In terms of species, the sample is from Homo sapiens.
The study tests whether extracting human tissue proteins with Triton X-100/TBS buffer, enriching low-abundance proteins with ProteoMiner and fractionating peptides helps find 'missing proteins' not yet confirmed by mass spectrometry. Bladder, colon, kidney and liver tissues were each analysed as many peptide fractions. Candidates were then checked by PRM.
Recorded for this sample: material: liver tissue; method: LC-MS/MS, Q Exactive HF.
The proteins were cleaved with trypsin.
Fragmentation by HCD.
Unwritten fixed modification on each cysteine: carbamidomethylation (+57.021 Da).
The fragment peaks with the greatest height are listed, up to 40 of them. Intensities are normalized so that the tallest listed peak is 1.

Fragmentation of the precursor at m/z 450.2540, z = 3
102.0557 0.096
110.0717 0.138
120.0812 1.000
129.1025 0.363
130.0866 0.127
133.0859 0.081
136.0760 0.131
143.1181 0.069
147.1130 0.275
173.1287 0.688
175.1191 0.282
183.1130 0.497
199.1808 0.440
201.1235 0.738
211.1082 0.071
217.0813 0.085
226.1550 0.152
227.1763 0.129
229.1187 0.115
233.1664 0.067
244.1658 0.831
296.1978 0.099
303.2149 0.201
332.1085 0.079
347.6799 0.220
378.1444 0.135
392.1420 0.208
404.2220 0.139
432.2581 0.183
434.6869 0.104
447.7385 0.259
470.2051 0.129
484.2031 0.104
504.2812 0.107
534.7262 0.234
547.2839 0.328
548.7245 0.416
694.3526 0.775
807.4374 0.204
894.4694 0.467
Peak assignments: y(1) 175.1191, y(2) 303.2149, y(3) 432.2581, y(4) 547.2839, y(5) 694.3526, y(5) 2+ 347.6799, y(6) 807.4374, y(6) 2+ 404.2220, y(7) 894.4694, y(7) 2+ 447.7385, y(8) 2+ 504.2812, b(2) 229.1187, b(2)-H2O 211.1082, a(1) 102.0557, a(2) 201.1235, int. LL-CO 199.1808, int. LL 227.1763, imm(F) 120.0812
Top hit: EVLLSLFDEKR
Probability correct: 99%
Formula: C61H101N15O19
Monoisotopic mass: 1347.7398 Da
Precursor mass error: +0.3 ppm
Intensity explained: 53%
Bonds covered: 9 of 10
Protein's organism: Homo sapiens
Neutral mass: 1347.740 Da